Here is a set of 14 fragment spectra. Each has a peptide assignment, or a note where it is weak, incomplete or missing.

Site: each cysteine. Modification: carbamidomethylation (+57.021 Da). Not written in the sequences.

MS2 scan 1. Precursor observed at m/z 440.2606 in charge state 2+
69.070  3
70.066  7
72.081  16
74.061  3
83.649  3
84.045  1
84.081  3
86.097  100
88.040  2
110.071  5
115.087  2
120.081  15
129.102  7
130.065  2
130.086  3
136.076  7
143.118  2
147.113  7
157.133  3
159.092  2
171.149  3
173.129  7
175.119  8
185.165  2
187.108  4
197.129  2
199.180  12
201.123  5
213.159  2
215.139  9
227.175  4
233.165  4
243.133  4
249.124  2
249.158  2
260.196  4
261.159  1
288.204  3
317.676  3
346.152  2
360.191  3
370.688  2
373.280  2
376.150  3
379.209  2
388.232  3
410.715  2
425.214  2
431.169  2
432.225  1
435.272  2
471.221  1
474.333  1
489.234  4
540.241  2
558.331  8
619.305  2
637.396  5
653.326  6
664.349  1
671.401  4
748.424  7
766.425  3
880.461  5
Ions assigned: y(1) (147.11) | y(2) (260.20) | y(3) (373.28) | y(4) (474.33) | y(5) (637.40) | y(6) (766.43) | b(2) (243.13) | y(1)-H2O (129.10) | y(1)-NH3 (130.09) | y(6)-H2O (748.42) | b(4)-H2O (489.23) | a(2) (215.14) | internal LI-CO (199.18) | internal LI (227.18) | immonium T (74.06) | immonium K-NH3 (84.08) | immonium L/I (86.10) | immonium Y (136.08)
Match: IT(fo)YTLIK (0.30) / (fo)-ITYTLIK (0.05)

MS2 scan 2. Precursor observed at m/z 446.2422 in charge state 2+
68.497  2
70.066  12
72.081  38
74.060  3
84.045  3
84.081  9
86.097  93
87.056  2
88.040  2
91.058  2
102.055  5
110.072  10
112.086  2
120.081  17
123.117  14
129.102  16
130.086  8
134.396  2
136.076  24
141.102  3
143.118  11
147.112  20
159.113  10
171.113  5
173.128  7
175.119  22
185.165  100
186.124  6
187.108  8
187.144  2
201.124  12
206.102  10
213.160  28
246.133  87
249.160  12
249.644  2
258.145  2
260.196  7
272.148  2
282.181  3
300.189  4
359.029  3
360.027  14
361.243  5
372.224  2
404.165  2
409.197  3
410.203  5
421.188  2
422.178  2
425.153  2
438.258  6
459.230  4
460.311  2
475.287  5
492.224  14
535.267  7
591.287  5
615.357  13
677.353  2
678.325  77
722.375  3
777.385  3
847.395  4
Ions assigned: y(1) (175.12) | y(3) (421.19) | y(4) (492.22) | y(5) (591.29) | y(6) (678.33) | y(7) (777.39) | b(2) (213.16) | b(3) (300.19) | y(3)-NH3 (404.17) | b(3)-H2O (282.18) | a(2) (185.17) | internal VA-CO (143.12) | internal VS-CO (159.11) | internal VA (171.11) | internal VS (187.11) | internal SVA (258.15) | immonium V (72.08) | immonium L/I (86.10) | immonium D (88.04) | immonium R-NH3 (112.09)
Match: LVSVAMDR selected as M+1 (0.99)
Calculated monoisotopic mass: 889.4691 Da
Explained intensity: 53%

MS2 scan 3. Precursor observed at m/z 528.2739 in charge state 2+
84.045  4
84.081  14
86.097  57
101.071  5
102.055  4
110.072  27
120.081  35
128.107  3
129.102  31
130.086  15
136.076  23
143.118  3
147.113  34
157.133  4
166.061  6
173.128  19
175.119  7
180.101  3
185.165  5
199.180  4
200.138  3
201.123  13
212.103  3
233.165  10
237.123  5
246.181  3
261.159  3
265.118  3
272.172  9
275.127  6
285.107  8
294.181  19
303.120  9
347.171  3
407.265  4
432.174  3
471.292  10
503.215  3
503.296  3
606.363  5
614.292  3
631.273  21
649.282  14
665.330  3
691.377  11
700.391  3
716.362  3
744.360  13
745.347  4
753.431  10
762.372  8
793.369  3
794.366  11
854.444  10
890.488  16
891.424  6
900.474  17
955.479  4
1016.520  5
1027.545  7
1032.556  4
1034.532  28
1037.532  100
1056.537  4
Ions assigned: y(1) (147.11) | y(2) (294.18) | y(3) (407.27) | y(5) (606.36) | y(6) (753.43) | y(7) (890.49) | b(1) (166.06) | b(2) (303.12) | b(5) (649.28) | b(6) (762.37) | y(1)-H2O (129.10) | y(1)-NH3 (130.09) | b(2)-H2O (285.11) | b(3)-H2O (432.17) | b(4)-H2O (503.22) | b(5)-H2O (631.27) | b(6)-H2O (744.36) | b(6)-NH3 (745.35) | b(7)-H2O (891.42) | a(2) (275.13) | internal LF-CO (233.17) | internal LF (261.16) | internal FAQ (347.17) | immonium Q-NH3 (84.05) | immonium K-NH3 (84.08) | immonium L/I (86.10) | immonium Q (101.07) | immonium H (110.07) | immonium F (120.08)
Match: (fo)-HHFAQLFK (0.90)
Calculated monoisotopic mass: 1054.5348 Da
Explained intensity: 53%

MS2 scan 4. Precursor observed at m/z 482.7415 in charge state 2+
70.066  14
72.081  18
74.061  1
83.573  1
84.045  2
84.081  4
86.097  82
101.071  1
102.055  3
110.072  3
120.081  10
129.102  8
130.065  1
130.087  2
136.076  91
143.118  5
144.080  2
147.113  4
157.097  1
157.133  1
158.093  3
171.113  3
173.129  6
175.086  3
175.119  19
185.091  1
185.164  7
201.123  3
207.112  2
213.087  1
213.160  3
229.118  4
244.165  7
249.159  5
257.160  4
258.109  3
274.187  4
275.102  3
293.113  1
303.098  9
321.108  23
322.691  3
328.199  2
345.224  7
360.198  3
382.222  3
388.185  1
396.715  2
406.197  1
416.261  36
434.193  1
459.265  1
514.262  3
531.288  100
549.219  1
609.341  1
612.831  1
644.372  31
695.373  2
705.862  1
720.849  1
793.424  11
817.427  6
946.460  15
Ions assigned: y(1) (175.12) | y(2) (274.19) | y(3) (345.22) | y(4) (416.26) | y(5) (531.29) | y(6) (644.37) | y(6) 2+ (322.69) | b(2) (321.11) | b(3) (434.19) | b(4) (549.22) | y(1)-NH3 (158.09) | y(2)-NH3 (257.16) | y(3)-NH3 (328.20) | y(5)-NH3 (514.26) | b(2)-H2O (303.10) | a(2) (293.11) | a(3) (406.20) | internal AV-CO (143.12) | internal AV (171.11) | internal ID-CO (201.12) | internal ID (229.12) | internal DAA (258.11) | immonium V (72.08) | immonium E-H2O (84.05) | immonium L/I (86.10) | immonium E (102.06) | immonium Y (136.08)
Match: (fo)-EYIDAAVR (0.85)
Calculated monoisotopic mass: 963.4662 Da
Explained intensity: 76%

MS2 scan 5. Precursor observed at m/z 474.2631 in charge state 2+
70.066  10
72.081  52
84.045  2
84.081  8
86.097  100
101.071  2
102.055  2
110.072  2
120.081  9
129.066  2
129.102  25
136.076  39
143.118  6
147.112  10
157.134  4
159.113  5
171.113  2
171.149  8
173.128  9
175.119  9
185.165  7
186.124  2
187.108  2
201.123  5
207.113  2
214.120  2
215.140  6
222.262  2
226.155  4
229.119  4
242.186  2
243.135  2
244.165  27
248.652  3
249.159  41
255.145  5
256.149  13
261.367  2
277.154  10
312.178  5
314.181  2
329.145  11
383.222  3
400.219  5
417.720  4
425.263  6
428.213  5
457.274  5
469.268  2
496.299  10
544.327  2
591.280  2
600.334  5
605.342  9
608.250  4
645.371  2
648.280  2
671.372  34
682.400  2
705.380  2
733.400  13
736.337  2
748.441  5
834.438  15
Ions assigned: y(1) (147.11) | y(2) (244.17) | y(4) (457.27) | y(5) (600.33) | y(6) (671.37) | y(7) (834.44) | y(7) 2+ (417.72) | b(2) (277.15) | y(1)-H2O (129.10) | y(2)-H2O (226.16) | a(2) (249.16) | internal NV-CO (186.12) | internal NV (214.12) | internal AE(me)N (329.15) | internal AE(me)NV (428.21) | immonium P (70.07) | immonium V (72.08) | immonium K-NH3 (84.08) | immonium L/I (86.10) | immonium Y (136.08)
Match: IYAE(me)NVPK (0.90)
Calculated monoisotopic mass: 946.5124 Da
Explained intensity: 68%

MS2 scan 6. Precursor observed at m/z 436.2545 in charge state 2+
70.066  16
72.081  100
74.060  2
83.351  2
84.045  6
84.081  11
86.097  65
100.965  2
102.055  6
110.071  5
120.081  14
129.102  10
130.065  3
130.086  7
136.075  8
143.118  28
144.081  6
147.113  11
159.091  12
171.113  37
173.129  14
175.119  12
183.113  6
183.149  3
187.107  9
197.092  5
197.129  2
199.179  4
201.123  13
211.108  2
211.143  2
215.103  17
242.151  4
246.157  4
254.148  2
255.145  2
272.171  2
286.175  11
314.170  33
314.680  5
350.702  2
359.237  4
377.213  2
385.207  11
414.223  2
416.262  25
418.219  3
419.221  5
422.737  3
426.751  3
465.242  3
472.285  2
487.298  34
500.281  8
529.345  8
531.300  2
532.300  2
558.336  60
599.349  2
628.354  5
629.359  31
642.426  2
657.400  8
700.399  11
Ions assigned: y(1) (175.12) | y(2) (246.16) | y(3) (359.24) | y(4) (416.26) | y(5) (487.30) | y(6) (558.34) | y(7) (657.40) | b(2) (215.10) | b(3) (314.17) | b(4) (385.21) | b(2)-H2O (197.09) | a(2) (187.11) | a(3) (286.18) | internal VA-CO (143.12) | internal VA (171.11) | internal VAA (242.15) | immonium V (72.08) | immonium L/I (86.10)
Match: (fo)-SVVAAGLAR (0.85) / S(fo)VVAAGLAR (0.05)
Calculated monoisotopic mass: 870.4923 Da
Explained intensity: 63%
Taxon: Arabidopsis thaliana

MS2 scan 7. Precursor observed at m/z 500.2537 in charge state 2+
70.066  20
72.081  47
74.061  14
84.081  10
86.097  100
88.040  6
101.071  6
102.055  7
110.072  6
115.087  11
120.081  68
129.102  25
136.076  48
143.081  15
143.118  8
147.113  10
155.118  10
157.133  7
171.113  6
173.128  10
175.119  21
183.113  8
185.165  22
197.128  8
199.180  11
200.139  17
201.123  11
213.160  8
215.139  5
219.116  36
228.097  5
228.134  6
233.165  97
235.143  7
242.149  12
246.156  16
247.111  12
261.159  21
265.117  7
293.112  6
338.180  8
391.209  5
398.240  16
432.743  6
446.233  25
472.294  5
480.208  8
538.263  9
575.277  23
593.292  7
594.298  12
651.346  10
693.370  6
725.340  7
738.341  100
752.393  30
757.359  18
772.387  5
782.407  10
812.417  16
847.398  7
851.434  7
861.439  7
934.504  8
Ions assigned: y(1) (175.12) | y(2) (246.16) | y(4) (446.23) | y(5) (575.28) | y(6) (738.34) | b(2) (261.16) | a(2) (233.17) | internal YE-CO (265.12) | internal YE (293.11) | immonium L/I (86.10) | immonium E (102.06) | immonium F (120.08) | immonium Y (136.08)
Match: FIYEAEAR selected as M+1 (0.99)
Calculated monoisotopic mass: 997.4869 Da
Explained intensity: 48%

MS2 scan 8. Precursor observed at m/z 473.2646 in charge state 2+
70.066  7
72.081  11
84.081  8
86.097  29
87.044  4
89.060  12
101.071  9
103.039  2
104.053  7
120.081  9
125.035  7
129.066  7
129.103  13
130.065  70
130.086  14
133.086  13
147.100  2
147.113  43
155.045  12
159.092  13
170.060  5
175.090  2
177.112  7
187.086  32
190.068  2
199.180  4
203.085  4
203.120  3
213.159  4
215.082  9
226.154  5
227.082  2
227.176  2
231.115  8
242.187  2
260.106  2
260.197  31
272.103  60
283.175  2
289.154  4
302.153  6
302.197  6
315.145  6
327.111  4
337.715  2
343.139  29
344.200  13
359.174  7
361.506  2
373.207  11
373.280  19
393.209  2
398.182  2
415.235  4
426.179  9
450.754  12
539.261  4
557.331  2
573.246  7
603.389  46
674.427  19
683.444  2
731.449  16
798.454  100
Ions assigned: y(1) (147.11) | y(2) (260.20) | y(3) (373.28) | y(5) (603.39) | y(5) 2+ (302.20) | y(6) (674.43) | y(6) 2+ (337.72) | y(7) (731.45) | b(1) (215.08) | b(2) (272.10) | b(3) (343.14) | b(5) (573.25) | y(1)-H2O (129.10) | y(1)-NH3 (130.09) | y(2)-H2O (242.19) | a(1) (187.09) | a(3) (315.15) | internal GA-CO (101.07) | internal GA (129.07) | internal AM-CO (175.09) | internal II-CO (199.18) | internal AM (203.09) | internal MV-CO (203.12) | internal VI (213.16) | internal II (227.18) | internal MV (231.12) | internal GAM (260.11) | internal AMV (302.15) | internal MVI (344.20) | internal GAMV (359.17) | internal AMVI (415.24) | immonium V (72.08) | immonium K-NH3 (84.08) | immonium L/I (86.10) | immonium M (104.05) | immonium W (159.09)
Match: (fo)-WGAMVIIK (0.90)
Calculated monoisotopic mass: 944.5154 Da
Explained intensity: 61%

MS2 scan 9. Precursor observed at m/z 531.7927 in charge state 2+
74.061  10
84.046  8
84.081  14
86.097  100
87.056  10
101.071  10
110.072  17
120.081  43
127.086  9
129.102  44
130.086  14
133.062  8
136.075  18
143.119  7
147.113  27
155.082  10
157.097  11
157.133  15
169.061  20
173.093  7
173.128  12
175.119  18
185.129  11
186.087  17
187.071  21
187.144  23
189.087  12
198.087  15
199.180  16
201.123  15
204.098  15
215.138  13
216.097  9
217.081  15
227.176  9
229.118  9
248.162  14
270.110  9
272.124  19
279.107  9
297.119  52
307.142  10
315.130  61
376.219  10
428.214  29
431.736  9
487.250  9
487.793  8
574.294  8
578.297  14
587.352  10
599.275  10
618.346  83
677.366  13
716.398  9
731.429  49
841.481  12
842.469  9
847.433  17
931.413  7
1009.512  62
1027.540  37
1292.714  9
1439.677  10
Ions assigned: y(1) (147.11) | y(2) (307.14) | y(5) (578.30) | y(6) (677.37) | b(2) (157.10) | b(3) (272.12) | y(1)-NH3 (130.09) | a(2) (129.10) | immonium K-NH3 (84.08) | immonium L/I (86.10)
Match: GVDLVASLCK selected as M+1 (0.30) / SLSAQSKE(me)AK (0.30) / SLSAQSK(me)EAK (0.05)

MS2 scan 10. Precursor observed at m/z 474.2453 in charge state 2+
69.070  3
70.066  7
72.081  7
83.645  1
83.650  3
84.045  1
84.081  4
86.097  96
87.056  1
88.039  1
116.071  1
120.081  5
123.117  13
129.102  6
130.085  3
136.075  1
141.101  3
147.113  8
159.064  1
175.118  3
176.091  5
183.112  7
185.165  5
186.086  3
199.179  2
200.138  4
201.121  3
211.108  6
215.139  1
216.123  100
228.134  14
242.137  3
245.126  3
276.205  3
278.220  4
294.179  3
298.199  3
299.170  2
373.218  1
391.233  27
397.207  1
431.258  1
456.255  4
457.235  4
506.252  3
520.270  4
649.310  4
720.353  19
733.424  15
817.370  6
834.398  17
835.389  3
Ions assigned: nothing assigned
Match: no confident match

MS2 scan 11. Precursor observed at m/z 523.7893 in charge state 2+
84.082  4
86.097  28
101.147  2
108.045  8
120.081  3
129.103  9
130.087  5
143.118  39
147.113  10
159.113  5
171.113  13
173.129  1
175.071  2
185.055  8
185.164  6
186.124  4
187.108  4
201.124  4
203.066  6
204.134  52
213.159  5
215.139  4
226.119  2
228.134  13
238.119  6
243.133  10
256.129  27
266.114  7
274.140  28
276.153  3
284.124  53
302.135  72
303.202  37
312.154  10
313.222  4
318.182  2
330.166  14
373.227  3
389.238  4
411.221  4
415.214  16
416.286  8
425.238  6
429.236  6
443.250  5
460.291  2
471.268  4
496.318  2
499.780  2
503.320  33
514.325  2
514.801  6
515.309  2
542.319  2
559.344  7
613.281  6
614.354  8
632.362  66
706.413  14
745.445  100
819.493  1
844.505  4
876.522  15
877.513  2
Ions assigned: y(1) (147.11) | y(2) (204.13) | y(3) (303.20) | y(4) (416.29) | y(5) (503.32) | y(6) (632.36) | y(7) (745.45) | y(7) 2+ (373.23) | y(8) (844.51) | b(2) (203.07) | b(3) (302.14) | b(4) (415.21) | y(1)-H2O (129.10) | y(1)-NH3 (130.09) | y(2)-H2O (186.12) | y(2)-NH3 (187.11) | y(6)-H2O (614.35) | b(2)-H2O (185.06) | b(3)-H2O (284.12) | b(6)-H2O (613.28) | a(2) (175.07) | a(3) (274.14) | internal SI-CO (173.13) | internal VL-CO (185.16) | internal SI (201.12) | internal VL (213.16) | internal LE-CO (215.14) | internal LE (243.13) | internal LES-H2O (312.15) | internal LES (330.17) | internal SVLE (429.24) | internal LESI (443.25) | immonium K-NH3 (84.08) | immonium L/I (86.10)
Match: (fo)-SSVLESIVGK (0.75) / S(fo)SVLESIVGK (0.05) / SS(fo)VLESIVGK (0.05)

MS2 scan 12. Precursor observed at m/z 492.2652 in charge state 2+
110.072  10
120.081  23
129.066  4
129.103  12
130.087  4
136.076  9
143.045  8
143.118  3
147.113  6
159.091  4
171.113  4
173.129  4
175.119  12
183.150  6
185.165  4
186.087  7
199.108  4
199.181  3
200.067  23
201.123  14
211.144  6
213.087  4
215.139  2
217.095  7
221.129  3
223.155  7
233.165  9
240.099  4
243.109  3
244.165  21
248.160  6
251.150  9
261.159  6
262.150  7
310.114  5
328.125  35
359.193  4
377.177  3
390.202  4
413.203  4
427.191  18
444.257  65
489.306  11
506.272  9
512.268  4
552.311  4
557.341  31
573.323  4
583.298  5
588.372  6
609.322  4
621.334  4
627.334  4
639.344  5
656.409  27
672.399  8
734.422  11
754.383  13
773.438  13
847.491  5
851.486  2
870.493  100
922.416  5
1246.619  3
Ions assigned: y(1) (175.12) | y(4) (444.26) | y(5) (557.34) | y(6) (656.41) | b(2) (143.05) | b(3) (200.07) | b(4) (328.13) | b(5) (427.19) | b(4)-H2O (310.11) | internal GGQ (243.11)
Match: (fo)-GGGQVIPTAR (0.90)
Calculated monoisotopic mass: 982.5196 Da
Explained intensity: 34%
Taxon: Arabidopsis thaliana

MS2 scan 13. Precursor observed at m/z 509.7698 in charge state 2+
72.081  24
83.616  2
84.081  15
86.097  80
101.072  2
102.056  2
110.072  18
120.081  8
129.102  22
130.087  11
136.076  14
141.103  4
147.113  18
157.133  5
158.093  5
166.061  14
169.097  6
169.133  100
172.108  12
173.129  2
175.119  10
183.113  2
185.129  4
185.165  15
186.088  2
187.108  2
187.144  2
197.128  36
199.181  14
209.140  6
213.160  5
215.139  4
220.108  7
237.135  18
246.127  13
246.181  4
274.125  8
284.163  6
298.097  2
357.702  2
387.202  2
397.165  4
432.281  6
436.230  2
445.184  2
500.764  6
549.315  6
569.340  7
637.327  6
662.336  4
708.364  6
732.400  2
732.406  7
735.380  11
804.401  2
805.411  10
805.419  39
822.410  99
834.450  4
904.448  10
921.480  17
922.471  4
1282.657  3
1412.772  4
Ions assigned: y(1) (175.12) | y(3) (436.23) | y(4) (549.32) | y(6) (735.38) | y(7) (822.41) | y(8) (921.48) | b(2) (197.13) | b(3) (284.16) | y(1)-NH3 (158.09) | y(7)-H2O (804.40) | y(8)-NH3 (904.45) | a(2) (169.13) | precursor-H2O 2+ (500.76) | internal VS-H2O (169.10) | internal VS (187.11) | immonium V (72.08) | immonium L/I (86.10) | immonium E (102.06) | immonium F (120.08)
Match: PVSGELFNR (0.99)
Calculated monoisotopic mass: 1017.5243 Da
Explained intensity: 54%

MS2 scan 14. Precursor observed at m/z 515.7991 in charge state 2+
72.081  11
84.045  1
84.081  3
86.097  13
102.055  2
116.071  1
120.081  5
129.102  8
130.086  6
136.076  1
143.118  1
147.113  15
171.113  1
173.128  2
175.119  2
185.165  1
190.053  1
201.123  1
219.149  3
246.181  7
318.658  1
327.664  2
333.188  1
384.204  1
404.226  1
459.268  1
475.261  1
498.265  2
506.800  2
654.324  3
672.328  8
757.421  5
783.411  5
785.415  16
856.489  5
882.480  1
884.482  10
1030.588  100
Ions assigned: y(1) (147.11) | y(2) (246.18) | b(4) (498.27) | b(6) (672.33) | b(7) (785.42) | b(8) (884.48) | y(1)-H2O (129.10) | y(1)-NH3 (130.09) | b(6)-H2O (654.32) | b(6)-H2O 2+ (327.66) | b(7)-H2O 2+ (384.20) | a(7) (757.42) | a(8) (856.49) | precursor (1030.59) | immonium V (72.08) | immonium E-H2O (84.05) | immonium K-NH3 (84.08) | immonium L/I (86.10) | immonium E (102.06)
Match: (fo)-RIAESSLVK (0.70)

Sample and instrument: The sample comes from Arabidopsis thaliana. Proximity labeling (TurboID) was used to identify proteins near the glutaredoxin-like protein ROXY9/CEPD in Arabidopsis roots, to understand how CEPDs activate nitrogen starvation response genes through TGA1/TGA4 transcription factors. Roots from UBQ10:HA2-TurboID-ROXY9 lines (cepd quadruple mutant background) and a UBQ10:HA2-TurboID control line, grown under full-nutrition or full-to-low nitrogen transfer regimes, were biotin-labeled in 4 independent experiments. The digestion used trypsin. Acquisition instrument: Q Exactive HF. The software merged each recognised isotope cluster into one peak at charge 1.